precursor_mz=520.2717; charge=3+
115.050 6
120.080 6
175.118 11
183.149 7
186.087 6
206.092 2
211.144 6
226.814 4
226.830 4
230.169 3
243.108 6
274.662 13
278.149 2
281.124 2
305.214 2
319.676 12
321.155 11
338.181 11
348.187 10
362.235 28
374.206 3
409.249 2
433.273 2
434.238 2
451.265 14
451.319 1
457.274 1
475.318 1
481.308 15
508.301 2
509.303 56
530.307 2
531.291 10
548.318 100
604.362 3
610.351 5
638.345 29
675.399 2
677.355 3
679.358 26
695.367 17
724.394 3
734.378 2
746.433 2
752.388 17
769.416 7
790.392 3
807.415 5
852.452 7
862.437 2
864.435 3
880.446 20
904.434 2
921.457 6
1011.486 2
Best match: [TMTpro]-GFEGGQMPLYR (0.99)
Modified residues: a TMTpro tag on the N-terminus | Molecular formula: C64[13C]7H108N16[15N]2O19S | Calculated mass: 1557.7934 Da | Mass error: -0.1 ppm | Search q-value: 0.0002 | Residues the ladder does not order: none
Fragment annotation:
  115.050 int GG
  120.080 imm(F)
  175.118 y1
  183.149 int PL-CO
  186.087 int GQ
  211.144 int PL
  243.108 int GGQ
  274.662 y4^2
  305.214 cleaved tag
  321.155 y2-NH3
  338.181 y2
  362.235 b1
  374.206 int PLY
  434.238 y3-NH3
  451.265 y3
  481.308 a2
  509.303 b2
  530.307 y4-H2O
  531.291 y4-NH3
  548.318 y4
  610.351 a3
  638.345 b3
  677.355 b4-H2O
  679.358 y5
  695.367 b4
  724.394 a5
  734.378 b5-H2O
  752.388 b5
  790.392 y6-NH3
  807.415 y6
  852.452 a6
  862.437 b6-H2O
  864.435 y7
  880.446 b6
  904.434 y8-NH3
  921.457 y8
  1011.486 b7

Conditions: The digest was prepared with trypsin. Instrument | Orbitrap Fusion Lumos.